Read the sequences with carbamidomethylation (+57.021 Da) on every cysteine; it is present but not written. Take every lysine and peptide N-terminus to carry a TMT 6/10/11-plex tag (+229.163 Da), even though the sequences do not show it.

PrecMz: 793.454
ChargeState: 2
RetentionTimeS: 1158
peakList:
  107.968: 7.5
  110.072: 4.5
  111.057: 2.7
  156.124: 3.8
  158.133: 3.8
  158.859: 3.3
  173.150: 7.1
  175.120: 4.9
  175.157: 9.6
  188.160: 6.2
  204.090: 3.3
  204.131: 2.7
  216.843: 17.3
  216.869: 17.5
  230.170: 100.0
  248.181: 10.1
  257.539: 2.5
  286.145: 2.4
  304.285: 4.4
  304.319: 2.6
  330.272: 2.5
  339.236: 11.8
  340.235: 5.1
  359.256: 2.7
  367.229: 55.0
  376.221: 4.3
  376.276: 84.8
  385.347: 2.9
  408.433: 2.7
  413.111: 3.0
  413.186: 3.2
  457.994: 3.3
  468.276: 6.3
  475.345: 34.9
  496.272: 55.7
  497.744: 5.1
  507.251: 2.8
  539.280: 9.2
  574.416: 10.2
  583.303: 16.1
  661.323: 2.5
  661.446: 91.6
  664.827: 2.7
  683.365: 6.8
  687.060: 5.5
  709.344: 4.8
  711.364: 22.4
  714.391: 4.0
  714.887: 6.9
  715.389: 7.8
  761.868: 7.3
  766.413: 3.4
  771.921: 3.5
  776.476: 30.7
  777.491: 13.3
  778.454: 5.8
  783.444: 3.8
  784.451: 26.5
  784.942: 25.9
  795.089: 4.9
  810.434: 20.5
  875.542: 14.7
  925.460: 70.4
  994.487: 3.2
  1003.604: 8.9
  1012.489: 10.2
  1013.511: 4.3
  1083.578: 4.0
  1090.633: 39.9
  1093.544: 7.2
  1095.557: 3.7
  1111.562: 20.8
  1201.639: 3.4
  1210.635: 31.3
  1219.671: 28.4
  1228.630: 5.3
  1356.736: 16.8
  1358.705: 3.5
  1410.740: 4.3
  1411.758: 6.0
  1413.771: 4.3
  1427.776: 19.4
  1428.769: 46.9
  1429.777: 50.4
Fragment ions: 110.07 is immonium H, 230.17 is tag ion, 339.24 is a1, 367.23 is b1, 376.28 is y1, 468.28 is a2, 475.35 is y2, 496.27 is b2, 497.74 is b7-H2O²⁺, 574.42 is y3, 583.30 is b3, 661.45 is y4, 683.37 is a4, 711.36 is b4, 776.48 is y5, 784.45 is parent-H2O²⁺, 784.94 is parent-NH3²⁺, 810.43 is b5, 875.54 is y6, 925.46 is b6, 994.49 is b7-H2O, 1003.60 is y7, 1012.49 is b7, 1090.63 is y8, 1093.54 is b8-H2O, 1111.56 is b8, 1210.64 is b9, 1219.67 is y9
Plausible peptides:
- HESQVDSVVK - 0.99
Calculated mass: 1584.8877 Da
Intensity explained: 68%
Bonds covered: 9 of 9
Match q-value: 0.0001
Residues whose order the peaks leave open: none

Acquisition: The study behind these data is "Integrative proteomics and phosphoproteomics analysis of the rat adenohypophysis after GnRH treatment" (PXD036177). The sample was prepared from Rattus norvegicus. Sample conditions: material: adenohypophysis; multiplexed conditions: negative control and GnRH (gonadorelin) treated. Protein cleavage by trypsin. Fragment spectra were generated by HCD and measured on Q Exactive HF.